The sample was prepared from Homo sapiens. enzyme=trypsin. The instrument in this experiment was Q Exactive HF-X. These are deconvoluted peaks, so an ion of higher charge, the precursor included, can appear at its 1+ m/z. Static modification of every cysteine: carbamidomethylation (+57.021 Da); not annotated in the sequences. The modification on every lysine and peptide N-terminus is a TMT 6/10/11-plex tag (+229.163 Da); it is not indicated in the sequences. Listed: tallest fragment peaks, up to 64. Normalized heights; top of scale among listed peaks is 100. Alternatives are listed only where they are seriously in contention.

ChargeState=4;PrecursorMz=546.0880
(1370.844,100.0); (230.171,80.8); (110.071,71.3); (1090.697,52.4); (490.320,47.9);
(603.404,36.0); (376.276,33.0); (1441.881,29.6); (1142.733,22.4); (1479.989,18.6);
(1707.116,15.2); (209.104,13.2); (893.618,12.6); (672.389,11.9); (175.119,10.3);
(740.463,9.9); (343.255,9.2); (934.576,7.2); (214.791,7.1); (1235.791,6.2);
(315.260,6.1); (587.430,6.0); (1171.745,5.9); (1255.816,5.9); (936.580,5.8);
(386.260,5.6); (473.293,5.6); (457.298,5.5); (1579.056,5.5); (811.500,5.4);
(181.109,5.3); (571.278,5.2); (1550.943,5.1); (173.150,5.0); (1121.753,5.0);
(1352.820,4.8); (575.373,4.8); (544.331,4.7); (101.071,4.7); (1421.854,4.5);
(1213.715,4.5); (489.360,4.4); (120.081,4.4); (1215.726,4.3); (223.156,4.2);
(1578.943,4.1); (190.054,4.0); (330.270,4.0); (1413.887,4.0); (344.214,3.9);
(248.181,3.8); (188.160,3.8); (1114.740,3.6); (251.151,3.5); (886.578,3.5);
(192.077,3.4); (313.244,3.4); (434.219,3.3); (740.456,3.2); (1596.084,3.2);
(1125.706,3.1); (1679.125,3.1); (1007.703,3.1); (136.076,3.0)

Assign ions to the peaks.
y1 +K 376.28, y2 +N 490.32, y3 +L 603.40, y4 +H 740.46, y5 +A 811.50, b1 +I 343.26, b2 +N 457.30, b3 +S 544.33, b4 +Q 672.39, b6 +IK 1142.73, b7 +I 1255.82, b8 +D 1370.84, b9 +A 1441.88, b10 +H 1578.94, y2-NH3 473.29, b6-NH3 1125.71, a1 315.26, a6 1114.74, a9 1413.89, a10 1550.94, int AH-CO 181.11, int AH 209.10, int HL-CO 223.16, int HL 251.15, imm Q 101.07, imm H 110.07, intact tag 230.17

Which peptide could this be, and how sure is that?
1. INSQIKIDAHLNK, probability 99%

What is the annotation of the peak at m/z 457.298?
That's b2 at m/z 457.298, in other words the first 2 residues (IN), charge 1+.

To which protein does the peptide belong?
Ubiquitin-like modifier-activating enzyme 6 (UBA6, A0AVT1), residues 532 to 544.

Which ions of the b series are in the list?
b1, b2, b3, b4, b6, b7, b8, b9 and b10.

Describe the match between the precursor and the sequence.
The computed m/z is 546.0885; the error is therefore -1.0 ppm.